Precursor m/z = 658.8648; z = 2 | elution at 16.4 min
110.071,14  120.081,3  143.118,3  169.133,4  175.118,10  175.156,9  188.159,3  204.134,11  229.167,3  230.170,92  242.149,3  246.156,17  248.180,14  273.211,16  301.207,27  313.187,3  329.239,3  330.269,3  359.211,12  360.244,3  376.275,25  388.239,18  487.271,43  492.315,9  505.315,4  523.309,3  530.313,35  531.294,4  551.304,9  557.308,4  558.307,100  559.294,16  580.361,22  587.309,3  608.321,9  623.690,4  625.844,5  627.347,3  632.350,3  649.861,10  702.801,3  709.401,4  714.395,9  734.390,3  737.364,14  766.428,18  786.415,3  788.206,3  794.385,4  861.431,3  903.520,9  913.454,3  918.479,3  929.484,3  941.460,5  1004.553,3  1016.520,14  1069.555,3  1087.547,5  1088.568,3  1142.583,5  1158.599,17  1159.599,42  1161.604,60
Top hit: (tmt)-ASYGEGFK(tmt)
Est. probability: 99%
Could also be: none
Mods: a TMT 6/10/11-plex tag on the N-terminus and a TMT 6/10/11-plex tag on K8
Formula: C55[13C]8H95N11[15N]2O17
Error: -2.1 ppm
Intensity explained: 37%
Bonds covered: 7 of 7
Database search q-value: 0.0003
Source protein: TonB-dependent receptor (D0Y83_00290, A0A5P6N7C1)
Location: 417-424
Organism: Qipengyuania flava
Measured neutral mass: 1315.715 Da
Stretches of unproven order: none
What each peak is:
mz,ion
120.081,immonium F
230.170,intact tag
273.211,a1
301.207,b1
360.244,a2
376.275,y1
388.239,b2
523.309,a3
551.304,b3
580.361,y3
608.321,b4
649.861,prec-H2O++
709.401,y4
737.364,b5
766.428,y5
794.385,b6
913.454,a7
929.484,y6
941.460,b7
1016.520,y7

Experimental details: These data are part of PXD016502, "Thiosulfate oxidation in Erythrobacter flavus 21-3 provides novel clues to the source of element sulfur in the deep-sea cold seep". Biological source: Qipengyuania flava. Recorded for this sample: strain: 21-3; genome: CP032228; material: cells; genotype: wild type; medium: 2216E marine broth in artificial seawater. Digestion was done with trypsin. The mass spectrometer used was Q Exactive Plus, with HCD as the fragmentation method.